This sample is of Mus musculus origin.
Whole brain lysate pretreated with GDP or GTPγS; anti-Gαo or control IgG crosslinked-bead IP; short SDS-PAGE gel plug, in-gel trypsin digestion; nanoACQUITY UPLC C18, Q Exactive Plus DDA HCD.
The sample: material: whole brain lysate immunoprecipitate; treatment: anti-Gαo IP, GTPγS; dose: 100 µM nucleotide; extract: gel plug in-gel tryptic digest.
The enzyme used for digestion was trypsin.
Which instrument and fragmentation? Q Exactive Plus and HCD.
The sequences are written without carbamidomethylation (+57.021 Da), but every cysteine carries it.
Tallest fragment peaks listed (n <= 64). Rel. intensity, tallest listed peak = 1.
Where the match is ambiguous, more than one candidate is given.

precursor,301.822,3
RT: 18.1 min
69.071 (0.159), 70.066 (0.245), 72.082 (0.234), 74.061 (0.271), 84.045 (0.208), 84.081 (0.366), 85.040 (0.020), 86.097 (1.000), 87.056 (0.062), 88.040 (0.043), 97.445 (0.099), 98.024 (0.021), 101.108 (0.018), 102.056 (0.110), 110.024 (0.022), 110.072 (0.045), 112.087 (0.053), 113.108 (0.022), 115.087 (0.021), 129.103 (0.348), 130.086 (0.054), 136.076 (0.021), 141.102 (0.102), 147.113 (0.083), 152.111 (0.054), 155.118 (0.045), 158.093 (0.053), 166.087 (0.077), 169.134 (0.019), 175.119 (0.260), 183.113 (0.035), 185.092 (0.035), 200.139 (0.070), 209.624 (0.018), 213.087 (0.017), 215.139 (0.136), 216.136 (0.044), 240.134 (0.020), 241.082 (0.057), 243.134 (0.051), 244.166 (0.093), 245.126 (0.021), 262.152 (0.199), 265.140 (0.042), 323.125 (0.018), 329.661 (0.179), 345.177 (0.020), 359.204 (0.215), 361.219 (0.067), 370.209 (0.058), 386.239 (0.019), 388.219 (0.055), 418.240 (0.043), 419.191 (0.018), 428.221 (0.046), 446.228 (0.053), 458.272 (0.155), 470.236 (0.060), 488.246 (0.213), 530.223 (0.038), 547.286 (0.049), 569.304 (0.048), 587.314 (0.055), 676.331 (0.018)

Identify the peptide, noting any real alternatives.
NIEEDRK
How sure: highly likely

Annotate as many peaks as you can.
74.061 [y(1)(2+)], 84.045 [imm E-H2O], 84.081 [imm K-NH3], 86.097 [imm L/I], 87.056 [a(1)], 88.040 [imm D], 101.108 [imm K], 102.056 [imm E], 112.087 [imm R-NH3], 129.103 [y(1)-H2O], 130.086 [y(1)-NH3], 147.113 [y(1)], 152.111 [y(2)(2+)], 200.139 [a(2)], 209.624 [y(3)(2+)], 265.140 [y(4)-H2O(2+)], 329.661 [y(5)-H2O(2+)], 418.240 [y(3)], 530.223 [internal-EEDR], 547.286 [y(4)], 676.331 [y(5)]
Probably co-isolated: TSKEPVSR (3+), giving 175.119 [y(1)], 262.152 [y(2)], 361.219 [y(3)], 446.228 [b(4)], 458.272 [y(4)], 587.314 [y(5)]